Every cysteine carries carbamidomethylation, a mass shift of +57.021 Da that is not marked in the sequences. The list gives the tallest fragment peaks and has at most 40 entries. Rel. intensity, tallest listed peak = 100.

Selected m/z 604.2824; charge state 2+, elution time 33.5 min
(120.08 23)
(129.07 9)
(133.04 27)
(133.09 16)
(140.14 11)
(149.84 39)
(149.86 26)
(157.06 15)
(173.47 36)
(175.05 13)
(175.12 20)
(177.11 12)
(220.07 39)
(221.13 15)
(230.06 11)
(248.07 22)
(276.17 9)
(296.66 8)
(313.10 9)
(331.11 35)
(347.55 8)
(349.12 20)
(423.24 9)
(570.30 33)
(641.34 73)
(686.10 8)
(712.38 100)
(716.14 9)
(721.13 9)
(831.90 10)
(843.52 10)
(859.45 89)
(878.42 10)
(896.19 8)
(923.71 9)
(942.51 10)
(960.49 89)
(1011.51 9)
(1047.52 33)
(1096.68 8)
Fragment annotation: 175.12 y1 +R, 276.17 y2 +T, 423.24 y3 +F, 570.30 y4 +F, 641.34 y5 +A, 712.38 y6 +A, 859.45 y7 +F, 960.49 y8 +T, 1047.52 y9 +S, 248.07 b2 +CS, 349.12 b3 +T, 230.06 b2-H2O, 331.11 b3-H2O, 133.04 a1, 220.07 a2, 120.08 immonium F
Candidate peptides:
1. CSTFAAFFTR	very strong, 99%
Elemental formula: C55H78N14O15S
Theoretical neutral mass: 1206.5492 Da
Precursor error: +0.9 ppm
Intensity explained: 66%
Backbone bonds with an ion: 9 of 9
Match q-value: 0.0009
Protein match: Transketolase (Tkt, P40142)
Location: 386-395
Neutral mass: 1206.550 Da
Termini: one end was not made by the enzyme
Order not fixed by the main ion series: none

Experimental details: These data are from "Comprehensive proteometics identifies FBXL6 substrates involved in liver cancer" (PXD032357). The biological material was derived from Mus musculus. The sample: material: liver tissue; health: hepatocellular carcinoma. Digest: trypsin. Precursors were fragmented using HCD; instrument: Orbitrap Fusion.